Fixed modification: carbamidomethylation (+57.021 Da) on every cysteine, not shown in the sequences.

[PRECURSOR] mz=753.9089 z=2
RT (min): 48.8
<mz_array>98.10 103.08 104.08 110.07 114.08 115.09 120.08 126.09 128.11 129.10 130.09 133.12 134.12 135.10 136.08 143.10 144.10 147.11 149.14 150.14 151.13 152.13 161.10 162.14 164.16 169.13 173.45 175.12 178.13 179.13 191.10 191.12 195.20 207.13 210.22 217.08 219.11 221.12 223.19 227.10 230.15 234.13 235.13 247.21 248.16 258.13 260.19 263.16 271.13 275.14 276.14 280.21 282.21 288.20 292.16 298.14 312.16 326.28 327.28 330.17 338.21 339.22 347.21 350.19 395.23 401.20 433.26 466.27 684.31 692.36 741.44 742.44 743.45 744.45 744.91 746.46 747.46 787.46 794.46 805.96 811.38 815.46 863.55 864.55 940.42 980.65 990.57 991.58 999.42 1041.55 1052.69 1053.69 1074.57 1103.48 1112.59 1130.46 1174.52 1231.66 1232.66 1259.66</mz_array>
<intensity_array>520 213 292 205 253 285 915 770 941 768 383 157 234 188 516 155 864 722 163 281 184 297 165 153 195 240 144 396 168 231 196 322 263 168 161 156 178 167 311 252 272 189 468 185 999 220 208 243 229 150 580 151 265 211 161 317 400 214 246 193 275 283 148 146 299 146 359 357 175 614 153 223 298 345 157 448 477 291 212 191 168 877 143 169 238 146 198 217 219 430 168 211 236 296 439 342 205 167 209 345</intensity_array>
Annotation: y1 +K (147.11) | y2 +T (248.16) | y3 +F (395.23) | y4 +A (466.27) | y6 +PE (692.36) | y9 +PWV (1074.57) | b3 +LYR (433.26) | b6 +PWV (815.46) | b8 +PE (1041.55) | b9 +A (1112.59) | b10 +F (1259.66) | y1-H2O (129.10) | y1-NH3 (130.09) | y2-H2O (230.15) | a6 (787.46) | a10 (1231.66) | p-H2O^2 (744.91) | int. PEA (298.14) | F immonium (120.08) | Y immonium (136.08) | a10 isotope (1232.66)
Sequence: LYRPWVPEAFTK - very high, 99%
Formula: C74H107N17O17
Calculated mass: 1505.8031 Da
Precursor error: +0.1 ppm
Bond coverage: 6 of 11
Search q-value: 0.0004
Precursor neutral mass: 1505.803 Da

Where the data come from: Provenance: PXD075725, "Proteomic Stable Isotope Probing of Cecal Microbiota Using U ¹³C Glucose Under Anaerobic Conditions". Recorded for this sample: organism: mouse cecal microbiota; treatment: 100% U-13C glucose labelling; medium: deoxygenated M9 medium with 0.3 g/L sodium thioglycolate; setting: anaerobic incubation. Proteolysis was carried out with trypsin. Mass spectrometer Orbitrap Fusion Lumos, fragmentation HCD.